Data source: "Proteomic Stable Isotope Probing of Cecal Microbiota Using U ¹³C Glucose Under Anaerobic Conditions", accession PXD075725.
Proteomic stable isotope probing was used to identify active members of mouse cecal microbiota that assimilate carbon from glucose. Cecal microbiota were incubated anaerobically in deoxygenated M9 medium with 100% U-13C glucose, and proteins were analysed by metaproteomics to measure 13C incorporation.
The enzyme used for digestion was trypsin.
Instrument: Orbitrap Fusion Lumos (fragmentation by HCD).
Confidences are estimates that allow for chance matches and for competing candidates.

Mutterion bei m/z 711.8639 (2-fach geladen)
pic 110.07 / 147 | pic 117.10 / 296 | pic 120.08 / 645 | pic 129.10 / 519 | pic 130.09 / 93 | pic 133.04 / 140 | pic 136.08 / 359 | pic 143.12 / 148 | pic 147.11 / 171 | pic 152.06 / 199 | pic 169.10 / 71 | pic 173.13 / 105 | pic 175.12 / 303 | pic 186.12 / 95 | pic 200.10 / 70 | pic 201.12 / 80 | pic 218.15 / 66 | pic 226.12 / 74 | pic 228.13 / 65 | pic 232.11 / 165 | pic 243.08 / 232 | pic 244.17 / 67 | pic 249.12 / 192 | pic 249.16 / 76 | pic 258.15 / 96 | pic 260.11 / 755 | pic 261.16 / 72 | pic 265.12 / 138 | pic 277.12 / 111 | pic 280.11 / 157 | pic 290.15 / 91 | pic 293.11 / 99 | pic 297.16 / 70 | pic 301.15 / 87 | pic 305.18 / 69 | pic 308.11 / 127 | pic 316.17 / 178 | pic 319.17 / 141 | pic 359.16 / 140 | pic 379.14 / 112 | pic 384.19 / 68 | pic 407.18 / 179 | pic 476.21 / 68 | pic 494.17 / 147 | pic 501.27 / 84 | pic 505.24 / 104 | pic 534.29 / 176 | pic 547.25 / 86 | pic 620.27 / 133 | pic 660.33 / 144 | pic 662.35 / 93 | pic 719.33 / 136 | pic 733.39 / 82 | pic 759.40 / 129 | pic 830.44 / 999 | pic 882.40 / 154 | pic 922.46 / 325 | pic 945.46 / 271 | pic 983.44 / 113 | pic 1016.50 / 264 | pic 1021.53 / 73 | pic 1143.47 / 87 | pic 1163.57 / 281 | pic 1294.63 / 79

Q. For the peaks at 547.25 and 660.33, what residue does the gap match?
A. Subtraction gives 113.08, which matches the residue mass of leucine or isoleucine (L/I) (113.08).

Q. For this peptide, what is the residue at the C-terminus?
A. It is arginine (R).

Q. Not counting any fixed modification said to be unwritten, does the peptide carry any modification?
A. None to report.

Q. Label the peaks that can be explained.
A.
136.08 immonium Y
169.10 b2-NH3
175.12 y1
186.12 b2
290.15 y2
301.15 b3
384.19 b4-H2O
476.21 y4
501.27 b5
547.25 y5
660.33 y6
759.40 y7
922.46 y8
1021.53 y9
1294.63 y12

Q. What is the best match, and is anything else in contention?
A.
1. KGDTVYVLAGEDR (prob. 99%)
Probable second peptide in the scan: FEC[+57.0215]TYVDADGSR (2+, m/z 710.30): b2 277.12, y3 319.17, y5 505.24, y6 620.27, y7 719.33, y8 882.40, y9 983.44, y10 1143.47